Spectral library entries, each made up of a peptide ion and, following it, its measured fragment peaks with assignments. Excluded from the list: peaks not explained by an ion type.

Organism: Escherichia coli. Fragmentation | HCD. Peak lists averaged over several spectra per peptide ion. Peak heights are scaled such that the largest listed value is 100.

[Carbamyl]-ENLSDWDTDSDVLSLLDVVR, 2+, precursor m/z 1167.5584
{"mz": 145.061, "i": 6} "a1"
{"mz": 159.092, "i": 10} "immonium W"
{"mz": 173.056, "i": 39} "b1"
{"mz": 175.119, "i": 45} "y1"
{"mz": 200.140, "i": 18} "NL-CO internal"
{"mz": 228.134, "i": 19} "NL internal"
{"mz": 274.188, "i": 26} "y2"
{"mz": 287.099, "i": 100} "b2"
{"mz": 302.114, "i": 7} "DW internal"
{"mz": 315.166, "i": 6} "NLS internal"
{"mz": 372.188, "i": 27} "a3"
{"mz": 373.256, "i": 37} "y3"
{"mz": 400.182, "i": 64} "b3"
{"mz": 430.193, "i": 13} "NLSD internal"
{"mz": 469.203, "i": 7} "b4-H2O"
{"mz": 487.214, "i": 15} "b4"
{"mz": 488.283, "i": 52} "y4"
{"mz": 504.172, "i": 5} "SDWD internal"
{"mz": 518.188, "i": 4} "DWDT internal"
{"mz": 584.230, "i": 9} "b5-H2O"
{"mz": 585.217, "i": 4} "b5-NH3"
{"mz": 601.366, "i": 38} "y5"
{"mz": 602.241, "i": 9} "b5"
{"mz": 714.450, "i": 25} "y6"
{"mz": 788.319, "i": 9} "b6"
{"mz": 801.482, "i": 70} "y7"
{"mz": 914.567, "i": 47} "y8"
{"mz": 1013.635, "i": 25} "y9"
{"mz": 1128.660, "i": 15} "y10"
{"mz": 1215.693, "i": 34} "y11"
{"mz": 1330.718, "i": 27} "y12"
{"mz": 1431.767, "i": 39} "y13"
{"mz": 1528.781, "i": 8} "y14-H2O"
{"mz": 1546.795, "i": 55} "y14"
{"mz": 1732.873, "i": 23} "y15"
{"mz": 1847.898, "i": 14} "y16"
{"mz": 1934.933, "i": 17} "y17"
Estimated confidence: 0.99

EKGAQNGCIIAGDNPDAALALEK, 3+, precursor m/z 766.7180
{"mz": 258.144, "i": 23} "b2"
{"mz": 389.239, "i": 36} "y3"
{"mz": 460.275, "i": 53} "y4"
{"mz": 464.260, "i": 81} "y9 2+"
{"mz": 569.787, "i": 22} "y11-H2O 2+"
{"mz": 573.359, "i": 21} "y5"
{"mz": 644.395, "i": 24} "y6"
{"mz": 788.332, "i": 50} "b8"
{"mz": 883.402, "i": 22} "b9-H2O"
{"mz": 901.417, "i": 100} "b9"
{"mz": 1014.495, "i": 24} "b10"
Estimated confidence: 0.99

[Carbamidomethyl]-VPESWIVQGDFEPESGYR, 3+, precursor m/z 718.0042
{"mz": 175.120, "i": 10} "y1"
{"mz": 186.088, "i": 3} "QG internal"
{"mz": 228.136, "i": 9} "VQ internal"
{"mz": 249.125, "i": 4} "FE-CO internal"
{"mz": 254.152, "i": 5} "b2"
{"mz": 274.122, "i": 2} "SW internal"
{"mz": 277.121, "i": 11} "FE internal"
{"mz": 301.116, "i": 10} "QGD internal"
{"mz": 314.137, "i": 8} "PES internal"
{"mz": 354.672, "i": 10} "y6 2+"
{"mz": 383.195, "i": 8} "b3"
{"mz": 395.208, "i": 5} "y3"
{"mz": 400.184, "i": 4} "VQGD internal"
{"mz": 403.165, "i": 4} "ESW internal"
{"mz": 452.218, "i": 9} "b4-H2O"
{"mz": 470.228, "i": 15} "b4"
{"mz": 482.243, "i": 25} "y4"
{"mz": 500.217, "i": 4} "PESW internal"
{"mz": 593.275, "i": 3} "y5-H2O"
{"mz": 611.286, "i": 13} "y5"
{"mz": 612.298, "i": 3} "y5 M+1"
{"mz": 613.302, "i": 6} "PESWI internal"
{"mz": 628.314, "i": 14} "a5"
{"mz": 638.297, "i": 29} "b5-H2O"
{"mz": 656.309, "i": 36} "b5"
{"mz": 657.305, "i": 9} "b5 M+1"
{"mz": 690.321, "i": 3} "y6-H2O"
{"mz": 691.312, "i": 5} "y6-NH3"
{"mz": 708.337, "i": 100} "y6"
{"mz": 741.396, "i": 5} "a6"
{"mz": 751.384, "i": 4} "b6-H2O"
{"mz": 769.394, "i": 40} "b6"
{"mz": 819.369, "i": 3} "y7-H2O"
{"mz": 837.380, "i": 16} "y7"
{"mz": 868.464, "i": 12} "b7"
{"mz": 984.450, "i": 14} "y8"
{"mz": 1099.475, "i": 6} "y9"
{"mz": 1156.494, "i": 21} "y10"
{"mz": 1168.571, "i": 3} "b10"
{"mz": 1267.524, "i": 4} "y11-NH3"
{"mz": 1284.559, "i": 6} "y11"
Estimated confidence: 0.98